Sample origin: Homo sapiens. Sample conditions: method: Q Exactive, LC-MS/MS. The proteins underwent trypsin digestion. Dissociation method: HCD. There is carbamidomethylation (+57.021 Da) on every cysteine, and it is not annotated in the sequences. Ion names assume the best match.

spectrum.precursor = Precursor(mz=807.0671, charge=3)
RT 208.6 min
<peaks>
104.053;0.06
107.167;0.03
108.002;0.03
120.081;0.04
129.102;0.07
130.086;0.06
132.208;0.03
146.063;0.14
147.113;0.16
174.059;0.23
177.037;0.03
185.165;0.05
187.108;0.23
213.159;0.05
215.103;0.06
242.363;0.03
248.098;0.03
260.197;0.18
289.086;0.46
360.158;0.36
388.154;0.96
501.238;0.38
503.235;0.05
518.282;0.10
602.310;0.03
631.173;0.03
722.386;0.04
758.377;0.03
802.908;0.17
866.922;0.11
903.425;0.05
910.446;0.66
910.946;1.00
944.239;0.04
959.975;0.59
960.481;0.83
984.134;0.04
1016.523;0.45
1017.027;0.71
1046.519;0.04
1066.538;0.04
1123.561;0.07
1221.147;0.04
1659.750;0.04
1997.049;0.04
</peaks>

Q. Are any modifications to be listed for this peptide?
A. Yes, namely acetylation on the N-terminus.

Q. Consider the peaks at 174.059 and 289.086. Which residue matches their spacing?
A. The two peaks differ by 115.027; this matches aspartate (D), residue mass 115.027.

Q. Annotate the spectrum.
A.
y(1) +K	147.113
y(2) +I	260.197
y(4) +EE	518.282
y(8)	1016.523
y(12)^2+	722.386
y(14)^2+ +EC	866.922
y(15)^2+ +S	910.446
y(16)^2+ +V	959.975
y(19)^2+ +DVL	1123.561
b(1) +[Acetyl]-M	174.059
b(2) +D	289.086
b(3) +V	388.154
b(4) +L	501.238
y(1)-18	129.102
y(1)-17	130.086
a(1)	146.063
a(3)	360.158
int(VL-28)	185.165
int(VS)	187.108
int(VL)	213.159
int(DV)	215.103
imm(M)	104.053
y(15)^2+ isotope	910.946
y(16)^2+ isotope	960.481

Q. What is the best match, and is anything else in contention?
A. [Acetyl]-MDVLVSECSARLLQQEEEIK (99%)

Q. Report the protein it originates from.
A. Arginine--tRNA ligase, cytoplasmic (RARS1, P54136), residues 1 to 20.